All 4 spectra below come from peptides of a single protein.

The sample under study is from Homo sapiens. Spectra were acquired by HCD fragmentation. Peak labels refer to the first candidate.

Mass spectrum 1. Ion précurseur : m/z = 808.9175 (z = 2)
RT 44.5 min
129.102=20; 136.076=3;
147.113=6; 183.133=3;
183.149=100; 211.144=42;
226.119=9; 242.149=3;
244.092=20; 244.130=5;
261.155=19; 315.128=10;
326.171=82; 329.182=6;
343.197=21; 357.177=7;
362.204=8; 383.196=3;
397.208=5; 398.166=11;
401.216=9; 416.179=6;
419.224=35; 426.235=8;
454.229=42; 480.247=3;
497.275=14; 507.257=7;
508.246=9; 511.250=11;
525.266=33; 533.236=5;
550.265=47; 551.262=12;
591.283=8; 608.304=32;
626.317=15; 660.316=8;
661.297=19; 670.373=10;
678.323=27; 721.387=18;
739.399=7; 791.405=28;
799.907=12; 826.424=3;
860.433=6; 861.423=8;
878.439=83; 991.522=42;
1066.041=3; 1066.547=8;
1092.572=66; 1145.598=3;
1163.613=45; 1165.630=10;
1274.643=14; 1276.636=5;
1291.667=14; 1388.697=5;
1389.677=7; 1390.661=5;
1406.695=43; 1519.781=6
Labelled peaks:
m/z 183.149: a2
m/z 878.439: y8
m/z 326.171: b3
m/z 1092.572: y10
m/z 550.265: y5
m/z 1163.613: y11
m/z 1406.695: y13
m/z 991.522: y9
m/z 211.144: b2
m/z 454.229: b4
m/z 419.224: y4
m/z 525.266: b5
m/z 608.304: b6-18
m/z 791.405: y7
m/z 678.323: y6
m/z 129.102: y1-18
m/z 244.092: int(DQ)
m/z 661.297: y6-17
m/z 261.155: y2
m/z 721.387: b7-18
m/z 626.317: b6
m/z 1291.667: y12
m/z 497.275: a5
m/z 1274.643: y12-17
m/z 799.907: precursor-18^2
m/z 315.128: int(DQA)
m/z 401.216: y4-18
m/z 426.235: a4
m/z 362.204: y3
m/z 660.316: y6-18
m/z 739.399: b7
m/z 357.177: int(LDQ)
m/z 1389.677: y13-17
m/z 507.257: b5-18
m/z 147.113: y1
m/z 860.433: y8-18
m/z 329.182: int(SLQ)
m/z 1519.781: y14
m/z 416.179: int(DQAT)
m/z 533.236: y5-17
m/z 244.130: y2-17
m/z 242.149: int(LQ)
m/z 826.424: b8
m/z 1145.598: y11-18
Suggested sequence: PLDQATISLQMGTNK, 99%

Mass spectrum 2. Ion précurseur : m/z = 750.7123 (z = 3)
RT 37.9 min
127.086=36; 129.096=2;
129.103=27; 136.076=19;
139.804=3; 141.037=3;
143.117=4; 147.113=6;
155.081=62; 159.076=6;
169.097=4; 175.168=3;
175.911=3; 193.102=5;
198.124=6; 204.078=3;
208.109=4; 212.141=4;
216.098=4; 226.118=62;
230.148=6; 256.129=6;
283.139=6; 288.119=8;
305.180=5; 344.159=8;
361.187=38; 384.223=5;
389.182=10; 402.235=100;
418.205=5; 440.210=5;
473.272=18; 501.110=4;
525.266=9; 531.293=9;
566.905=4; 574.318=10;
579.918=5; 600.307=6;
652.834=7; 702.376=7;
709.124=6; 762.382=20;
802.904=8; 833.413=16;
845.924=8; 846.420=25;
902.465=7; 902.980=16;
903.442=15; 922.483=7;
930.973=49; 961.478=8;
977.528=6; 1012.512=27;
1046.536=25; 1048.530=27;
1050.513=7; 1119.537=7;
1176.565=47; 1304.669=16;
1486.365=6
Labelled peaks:
m/z 402.235: y4
m/z 226.118: int(APG)
m/z 1176.565: y13
m/z 129.103: y1-18
m/z 762.382: y8
m/z 473.272: y5
m/z 833.413: y9
m/z 1304.669: y14
m/z 574.318: y6
m/z 961.478: y10
m/z 344.159: int(GASQ)
m/z 652.834: y14^2
m/z 1119.537: y12
m/z 230.148: y2-18
m/z 147.113: y1
m/z 256.129: int(PGT)
m/z 305.180: y3
m/z 384.223: y4-18
m/z 216.098: int(GAS)
Suggested sequence: TISLQMGTNKGASQAGMTAPGTK, 99%

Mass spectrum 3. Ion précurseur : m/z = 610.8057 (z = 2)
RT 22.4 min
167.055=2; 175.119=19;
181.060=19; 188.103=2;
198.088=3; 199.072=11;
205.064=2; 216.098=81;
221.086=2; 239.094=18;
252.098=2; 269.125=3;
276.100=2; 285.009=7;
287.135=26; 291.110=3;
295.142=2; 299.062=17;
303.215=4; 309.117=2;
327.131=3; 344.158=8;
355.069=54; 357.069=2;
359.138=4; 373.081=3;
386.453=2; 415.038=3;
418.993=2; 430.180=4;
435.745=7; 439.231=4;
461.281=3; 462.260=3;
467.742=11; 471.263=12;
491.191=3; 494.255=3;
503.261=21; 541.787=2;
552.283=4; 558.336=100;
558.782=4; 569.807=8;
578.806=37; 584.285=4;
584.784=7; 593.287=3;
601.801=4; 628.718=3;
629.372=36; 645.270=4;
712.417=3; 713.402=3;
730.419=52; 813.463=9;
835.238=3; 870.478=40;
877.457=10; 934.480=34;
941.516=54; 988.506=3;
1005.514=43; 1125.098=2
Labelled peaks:
m/z 558.336: y5
m/z 216.098: b2
m/z 941.516: y10-64
m/z 730.419: y7
m/z 1005.514: y10
m/z 870.478: y9-64
m/z 578.806: precursor-64^2
m/z 629.372: y6
m/z 934.480: y9
m/z 287.135: b3
m/z 503.261: y10^2
m/z 175.119: y1
m/z 471.263: y10-64^2
m/z 467.742: y9^2
m/z 199.072: b2-17
m/z 877.457: y8
m/z 813.463: y8-64
m/z 344.158: b4
m/z 435.745: y9-64^2
m/z 645.270: b7-18
m/z 558.782: y11-17^2
m/z 601.801: precursor-18^2
m/z 439.231: y8^2
m/z 303.215: y2
m/z 494.255: y10-18^2
m/z 198.088: b2-18
m/z 461.281: y4
m/z 491.191: b5
m/z 327.131: b4-17
m/z 269.125: b3-18
m/z 276.100: int(AGM[+15.9949])
m/z 188.103: a2
m/z 205.064: int(GM[+15.9949])
Suggested sequence: SQAGM[+15.9949]TAPGTKR, 99%

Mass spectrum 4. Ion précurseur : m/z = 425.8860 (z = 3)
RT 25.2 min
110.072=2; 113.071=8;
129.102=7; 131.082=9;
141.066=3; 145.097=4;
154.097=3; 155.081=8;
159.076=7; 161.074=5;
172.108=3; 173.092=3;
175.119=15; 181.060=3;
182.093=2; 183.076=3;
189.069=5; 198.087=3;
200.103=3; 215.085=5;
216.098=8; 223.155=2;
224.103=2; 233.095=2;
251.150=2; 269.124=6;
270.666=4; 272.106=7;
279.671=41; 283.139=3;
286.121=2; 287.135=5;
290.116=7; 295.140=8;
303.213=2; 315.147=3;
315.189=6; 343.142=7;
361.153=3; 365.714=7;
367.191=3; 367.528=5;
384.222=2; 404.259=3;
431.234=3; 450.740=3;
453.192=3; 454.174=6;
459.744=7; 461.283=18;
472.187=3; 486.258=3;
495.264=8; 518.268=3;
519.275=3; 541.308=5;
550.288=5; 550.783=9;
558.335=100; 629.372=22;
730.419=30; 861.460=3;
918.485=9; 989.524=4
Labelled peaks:
m/z 558.335: y5
m/z 279.671: y5^2
m/z 730.419: y7
m/z 629.372: y6
m/z 461.283: y4
m/z 175.119: y1
m/z 918.485: y9
m/z 131.082: a2
m/z 550.783: y11-17^2
m/z 216.098: int(SQ)
m/z 155.081: int(PG)
m/z 495.264: y10^2
m/z 159.076: b2
m/z 459.744: y9^2
m/z 365.714: y7^2
m/z 290.116: int(GMT)
m/z 272.106: int(GMT-18)
m/z 315.189: y6^2
m/z 269.124: b3-18
m/z 287.135: b3
m/z 541.308: y5-17
m/z 161.074: int(GM-28)
m/z 550.288: y11-18^2
m/z 215.085: int(MT-18)
m/z 189.069: int(GM)
m/z 270.666: y5-18^2
m/z 145.097: int(TA-28)
m/z 989.524: y10
m/z 141.066: b2-18
m/z 198.087: int(SQ-18)
m/z 173.092: int(TA)
m/z 431.234: y8^2
m/z 361.153: int(AGMT)
m/z 200.103: int(QA)
m/z 486.258: y10-18^2
m/z 172.108: int(QA-28)
m/z 450.740: y9-18^2
m/z 404.259: y3
m/z 861.460: y8
m/z 233.095: int(MT)
m/z 303.213: y2
m/z 384.222: int(PGTK)
Suggested sequence: ASQAGMTAPGTKR, 99%

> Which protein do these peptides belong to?
Calponin-1 (CNN1, P51911).

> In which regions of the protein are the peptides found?
PLDQATISLQMGTNK (198-212), TISLQMGTNKGASQAGMTAPGTK (203-225), ASQAGMTAPGTKR (214-226), SQAGMTAPGTKR (215-226).

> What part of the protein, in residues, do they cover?
Covered: 29 of 297 residues = 10%.